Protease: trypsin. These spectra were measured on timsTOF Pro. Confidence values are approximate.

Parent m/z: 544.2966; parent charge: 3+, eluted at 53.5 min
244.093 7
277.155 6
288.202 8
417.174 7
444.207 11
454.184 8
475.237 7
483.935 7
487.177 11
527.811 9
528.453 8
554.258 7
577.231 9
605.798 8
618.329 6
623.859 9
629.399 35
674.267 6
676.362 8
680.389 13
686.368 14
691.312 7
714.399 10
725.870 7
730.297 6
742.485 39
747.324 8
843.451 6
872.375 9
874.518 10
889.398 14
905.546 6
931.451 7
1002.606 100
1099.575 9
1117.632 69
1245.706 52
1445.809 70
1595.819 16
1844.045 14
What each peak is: 1002.606 is y_8, 1445.809 is y_12, 1117.632 is y_9, 1245.706 is y_10, 742.485 is y_6, 629.399 is y_5, 889.398 is b_8, 444.207 is int. SLQD, 714.399 is y_12-18^2+, 872.375 is b_8-17, 244.093 is int. QD, 277.155 is int. YL, 905.546 is y_7
Likeliest peptide: GQSLQDPYLNVLRK - secure, 99%
Elemental formula: C72H119N21O22
Calculated monoisotopic mass: 1629.8839 Da
Share of listed intensity explained: 65%
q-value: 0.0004
Measured neutral mass: 1629.868 Da
Order not shown by the fragments: G1-Q2, S3-L4, N10-K14